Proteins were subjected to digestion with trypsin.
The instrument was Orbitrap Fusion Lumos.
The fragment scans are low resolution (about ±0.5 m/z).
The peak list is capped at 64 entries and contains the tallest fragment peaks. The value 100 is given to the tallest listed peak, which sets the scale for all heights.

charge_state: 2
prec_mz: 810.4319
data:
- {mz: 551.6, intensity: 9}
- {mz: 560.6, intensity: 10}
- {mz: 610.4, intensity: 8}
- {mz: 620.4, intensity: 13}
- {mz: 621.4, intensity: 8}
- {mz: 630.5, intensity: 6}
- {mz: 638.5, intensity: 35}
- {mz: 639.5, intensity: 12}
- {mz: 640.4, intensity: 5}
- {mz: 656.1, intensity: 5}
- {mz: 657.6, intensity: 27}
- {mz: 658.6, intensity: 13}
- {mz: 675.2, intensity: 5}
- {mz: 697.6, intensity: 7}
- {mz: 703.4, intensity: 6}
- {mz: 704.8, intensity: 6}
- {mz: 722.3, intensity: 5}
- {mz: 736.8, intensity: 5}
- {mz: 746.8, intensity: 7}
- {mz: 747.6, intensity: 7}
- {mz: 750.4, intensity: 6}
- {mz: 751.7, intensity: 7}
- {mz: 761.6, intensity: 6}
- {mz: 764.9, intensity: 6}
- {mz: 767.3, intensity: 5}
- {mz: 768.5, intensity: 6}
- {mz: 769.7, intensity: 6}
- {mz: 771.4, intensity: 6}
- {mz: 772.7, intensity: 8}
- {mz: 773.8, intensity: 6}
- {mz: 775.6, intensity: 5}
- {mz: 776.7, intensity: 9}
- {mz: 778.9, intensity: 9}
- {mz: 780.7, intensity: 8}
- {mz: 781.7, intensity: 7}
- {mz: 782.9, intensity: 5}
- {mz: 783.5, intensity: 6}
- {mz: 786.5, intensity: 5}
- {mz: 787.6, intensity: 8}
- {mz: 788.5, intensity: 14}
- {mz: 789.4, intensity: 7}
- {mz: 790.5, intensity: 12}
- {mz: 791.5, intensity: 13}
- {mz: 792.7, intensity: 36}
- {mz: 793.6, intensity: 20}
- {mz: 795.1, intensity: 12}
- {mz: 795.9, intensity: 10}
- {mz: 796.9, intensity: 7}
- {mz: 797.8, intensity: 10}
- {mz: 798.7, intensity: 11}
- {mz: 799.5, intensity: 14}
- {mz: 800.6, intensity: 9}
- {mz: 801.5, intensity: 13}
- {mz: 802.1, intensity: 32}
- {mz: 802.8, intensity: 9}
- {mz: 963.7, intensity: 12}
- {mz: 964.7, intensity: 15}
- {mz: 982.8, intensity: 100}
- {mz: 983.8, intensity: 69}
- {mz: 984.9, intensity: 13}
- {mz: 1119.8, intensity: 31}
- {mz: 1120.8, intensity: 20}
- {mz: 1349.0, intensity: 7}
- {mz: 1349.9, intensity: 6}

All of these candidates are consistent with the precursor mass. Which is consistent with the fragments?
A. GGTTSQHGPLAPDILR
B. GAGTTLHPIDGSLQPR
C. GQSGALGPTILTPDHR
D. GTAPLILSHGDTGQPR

B, sequence GAGTTLHPIDGSLQPR. Ion matches (b and y): 4 for A, 12 for B, 3 for C and 4 for D.

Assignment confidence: fairly high, 95%
Fragment ions: 982.8 = y9+; 983.8 = y9+ isotope; 638.5 = b7+; 1119.8 = y10+; 657.6 = y6+; 1120.8 = y10+ isotope; 964.7 = y9-H2O+; 658.6 = y6+ isotope; 620.4 = b7-H2O+; 801.5 = precursor-H2O++; 639.5 = b7+ isotope; 963.7 = b10+; 560.6 = y10++; 551.6 = y10-H2O++; 772.7 = y7+; 610.4 = a7+